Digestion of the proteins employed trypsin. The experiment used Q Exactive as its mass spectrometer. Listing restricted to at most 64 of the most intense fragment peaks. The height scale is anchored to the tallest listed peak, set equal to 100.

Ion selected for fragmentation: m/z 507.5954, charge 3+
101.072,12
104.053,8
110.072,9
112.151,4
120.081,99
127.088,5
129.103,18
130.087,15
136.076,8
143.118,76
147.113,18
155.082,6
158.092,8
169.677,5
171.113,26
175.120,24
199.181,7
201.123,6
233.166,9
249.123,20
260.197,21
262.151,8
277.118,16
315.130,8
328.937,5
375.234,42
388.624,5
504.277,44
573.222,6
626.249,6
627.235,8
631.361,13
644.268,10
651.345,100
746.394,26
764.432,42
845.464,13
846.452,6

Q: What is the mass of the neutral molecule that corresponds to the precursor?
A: Taking the proton mass 1.00728 off the m/z and then multiplying by 3 gives 1519.764 Da.

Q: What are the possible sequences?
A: SNQDQALIFELSR
P(correct): 0.99
Alternatives: none close

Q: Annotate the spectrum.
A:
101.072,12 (immonium Q)
104.053,8 (n/a)
110.072,9 (n/a)
112.151,4 (n/a)
120.081,99 (immonium F)
127.088,5 (n/a)
129.103,18 (n/a)
130.087,15 (n/a)
136.076,8 (n/a)
143.118,76 (n/a)
147.113,18 (n/a)
155.082,6 (n/a)
158.092,8 (y1-NH3)
169.677,5 (n/a)
171.113,26 (n/a)
175.120,24 (y1)
199.181,7 (n/a)
201.123,6 (internal LS)
233.166,9 (n/a)
249.123,20 (internal FE-CO)
260.197,21 (n/a)
262.151,8 (y2)
277.118,16 (internal FE)
315.130,8 (internal DQA)
328.937,5 (n/a)
375.234,42 (y3)
388.624,5 (n/a)
504.277,44 (y4)
573.222,6 (b5)
626.249,6 (b6-H2O)
627.235,8 (b6-NH3)
631.361,13 (n/a)
644.268,10 (b6)
651.345,100 (y5)
746.394,26 (n/a)
764.432,42 (y6)
845.464,13 (n/a)
846.452,6 (n/a)